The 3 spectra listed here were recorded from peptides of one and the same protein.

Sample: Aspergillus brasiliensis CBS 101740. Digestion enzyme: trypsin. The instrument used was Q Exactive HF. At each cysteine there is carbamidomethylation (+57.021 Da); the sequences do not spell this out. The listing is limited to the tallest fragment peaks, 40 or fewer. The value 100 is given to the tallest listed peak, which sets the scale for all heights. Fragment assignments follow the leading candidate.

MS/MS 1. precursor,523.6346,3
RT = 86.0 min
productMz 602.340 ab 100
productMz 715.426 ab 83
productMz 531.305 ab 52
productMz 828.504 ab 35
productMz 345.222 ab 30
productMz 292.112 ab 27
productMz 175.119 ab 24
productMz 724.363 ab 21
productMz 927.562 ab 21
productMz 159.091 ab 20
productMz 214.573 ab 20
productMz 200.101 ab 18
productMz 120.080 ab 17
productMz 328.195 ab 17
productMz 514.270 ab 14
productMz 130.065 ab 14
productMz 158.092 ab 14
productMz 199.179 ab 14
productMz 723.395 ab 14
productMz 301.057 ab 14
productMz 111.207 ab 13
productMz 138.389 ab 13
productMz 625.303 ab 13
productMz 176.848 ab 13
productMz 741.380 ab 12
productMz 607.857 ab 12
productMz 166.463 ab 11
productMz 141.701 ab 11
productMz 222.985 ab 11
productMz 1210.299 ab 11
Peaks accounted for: y1 at 175.119, y3 at 345.222, y4 at 531.305, y5 at 602.340, y6 at 715.426, y7 at 828.504, y8 at 927.562, b6 at 514.270, b8 at 741.380, y1-NH3 at 158.092, y3-NH3 at 328.195, b7-NH3 at 625.303, b8-NH3 at 724.363, int AQ at 200.101, imm. W at 159.091
ID: GGNTLAQVLIAWGLR
Probability correct: 99%

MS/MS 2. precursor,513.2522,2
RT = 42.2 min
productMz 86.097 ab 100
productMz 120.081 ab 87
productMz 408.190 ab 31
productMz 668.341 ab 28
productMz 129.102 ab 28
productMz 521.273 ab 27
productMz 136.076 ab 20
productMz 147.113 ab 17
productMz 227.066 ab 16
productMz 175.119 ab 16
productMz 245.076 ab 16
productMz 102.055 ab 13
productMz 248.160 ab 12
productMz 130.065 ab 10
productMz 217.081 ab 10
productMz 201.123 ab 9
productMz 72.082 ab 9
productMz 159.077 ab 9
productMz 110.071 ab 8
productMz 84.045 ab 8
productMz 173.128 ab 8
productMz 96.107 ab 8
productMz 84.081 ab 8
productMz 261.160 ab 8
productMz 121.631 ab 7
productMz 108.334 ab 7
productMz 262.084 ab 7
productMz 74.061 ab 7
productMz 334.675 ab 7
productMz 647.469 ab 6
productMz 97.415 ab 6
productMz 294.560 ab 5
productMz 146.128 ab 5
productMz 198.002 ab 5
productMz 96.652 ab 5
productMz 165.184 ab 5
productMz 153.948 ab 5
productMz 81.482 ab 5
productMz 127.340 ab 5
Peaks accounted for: y1 at 147.113, y2 at 248.160, y3 at 408.190, y4 at 521.273, y5 at 668.341, y5++ at 334.675, b2 at 245.076, y1-H2O at 129.102, b2-H2O at 227.066, a1 at 102.055, a2 at 217.081, int IF at 261.160, int CT at 262.084, imm. T at 74.061, imm. E-H2O at 84.045, imm. K-NH3 at 84.081, imm. L/I at 86.097, imm. F at 120.081
ID: EDIFICTK
Probability correct: 99%

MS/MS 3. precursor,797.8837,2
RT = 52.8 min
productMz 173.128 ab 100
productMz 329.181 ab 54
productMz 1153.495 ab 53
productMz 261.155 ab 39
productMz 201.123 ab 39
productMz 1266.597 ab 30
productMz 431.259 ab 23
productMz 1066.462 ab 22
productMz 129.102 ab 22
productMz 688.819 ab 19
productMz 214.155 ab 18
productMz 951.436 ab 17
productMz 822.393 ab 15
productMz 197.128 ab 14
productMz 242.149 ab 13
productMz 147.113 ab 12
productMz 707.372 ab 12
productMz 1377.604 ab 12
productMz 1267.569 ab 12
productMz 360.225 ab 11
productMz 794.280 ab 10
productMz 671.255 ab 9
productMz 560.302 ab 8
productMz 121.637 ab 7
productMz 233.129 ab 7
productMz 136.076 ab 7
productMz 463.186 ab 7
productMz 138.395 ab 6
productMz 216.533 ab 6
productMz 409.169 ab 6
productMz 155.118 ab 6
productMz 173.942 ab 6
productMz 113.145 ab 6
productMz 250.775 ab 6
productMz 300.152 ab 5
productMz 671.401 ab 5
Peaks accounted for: y1 at 147.113, y2 at 261.155, y3 at 360.225, y4 at 431.259, y5 at 560.302, y6 at 707.372, y7 at 822.393, y8 at 951.436, y9 at 1066.462, y10 at 1153.495, y11 at 1266.597, b2 at 201.123, b3 at 329.181, y1-H2O at 129.102, y12-NH3 at 1377.604, y12-H2O++ at 688.819, a2 at 173.128, int IQ-CO at 214.155, int IQ at 242.149, int EAV at 300.152
ID: SIQLSDEDFEAVNK
Probability correct: 99%

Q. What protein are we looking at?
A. D-xylose reductase [NAD(P)H] (ASPBRDRAFT_40027, A0A1L9USV6).

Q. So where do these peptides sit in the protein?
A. EDIFICTK (76-83), GGNTLAQVLIAWGLR (246-260), SIQLSDEDFEAVNK (281-294).

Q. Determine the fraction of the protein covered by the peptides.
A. 37 of its 325 residues (11%).